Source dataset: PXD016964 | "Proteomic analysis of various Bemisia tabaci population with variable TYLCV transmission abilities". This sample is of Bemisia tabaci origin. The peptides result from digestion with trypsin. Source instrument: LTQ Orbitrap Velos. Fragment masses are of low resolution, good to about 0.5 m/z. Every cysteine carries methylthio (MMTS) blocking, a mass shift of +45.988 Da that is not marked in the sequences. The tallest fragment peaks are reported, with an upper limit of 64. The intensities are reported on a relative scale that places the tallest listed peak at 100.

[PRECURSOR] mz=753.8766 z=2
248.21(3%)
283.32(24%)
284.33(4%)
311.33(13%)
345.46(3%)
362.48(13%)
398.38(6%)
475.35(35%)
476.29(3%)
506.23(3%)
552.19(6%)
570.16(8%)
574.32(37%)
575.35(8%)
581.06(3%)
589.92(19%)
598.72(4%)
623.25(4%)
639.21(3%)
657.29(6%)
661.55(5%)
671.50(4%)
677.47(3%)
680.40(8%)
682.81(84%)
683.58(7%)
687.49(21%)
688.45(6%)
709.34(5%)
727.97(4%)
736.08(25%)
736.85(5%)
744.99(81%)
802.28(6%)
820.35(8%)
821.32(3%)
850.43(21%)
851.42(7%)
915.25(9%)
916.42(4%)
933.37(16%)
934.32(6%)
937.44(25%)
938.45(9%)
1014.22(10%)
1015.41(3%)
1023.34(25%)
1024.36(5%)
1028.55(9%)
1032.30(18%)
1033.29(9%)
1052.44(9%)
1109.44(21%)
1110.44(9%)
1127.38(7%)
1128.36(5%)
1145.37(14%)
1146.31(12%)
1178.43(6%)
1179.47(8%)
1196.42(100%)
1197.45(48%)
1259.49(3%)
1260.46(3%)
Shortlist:
1. FYSGDSYIVLNTK (prob. 99%)
Modifications: none | Calculated mass: 1505.7402 Da | Error: -1.0 ppm | Intensity explained: 74% | Bonds covered: 11 of 12 | Protein: Gelsolin-like domain-containing protein (BEMITA_LOCUS9293, A0A9P0F3M5) | Location: 74-86 | Organism: Bemisia tabaci | Measured neutral mass: 1505.739 Da
Interpreted peaks:
- y(11), 1196.42
- precursor-H2O^2+, 744.99
- y(11) isotope, 1197.45
- y(5), 574.32
- y(4), 475.35
- y(8), 937.44
- a(2), 283.32
- y(7), 850.43
- y(6), 687.49
- y(10), 1109.44
- y(11)-H2O^2+, 589.92
- b(9), 1032.30
- b(8), 933.37
- b(10), 1145.37
- b(10) isotope, 1146.31
- b(9)-H2O, 1014.22
- y(9), 1052.44
- y(10) isotope, 1110.44
- b(9) isotope, 1033.29
- y(8) isotope, 938.45
- b(8)-H2O, 915.25
- y(11)-NH3, 1179.47
- y(12)^2+, 680.40
- b(5), 570.16
- y(5) isotope, 575.35
- b(7), 820.35
- b(10)-H2O, 1127.38
- y(7) isotope, 851.42
- y(11)-H2O, 1178.43
- b(7)-H2O, 802.28
- y(6) isotope, 688.45
- b(8) isotope, 934.32
- b(6), 657.29
- b(5)-H2O, 552.19
- b(10)-H2O isotope, 1128.36
- b(8)-H2O isotope, 916.42
- y(11)^2+, 598.72
- b(6)-H2O, 639.21
- b(9)-H2O isotope, 1015.41
- b(11), 1259.49
- y(4) isotope, 476.29
- y(2), 248.21
- b(7) isotope, 821.32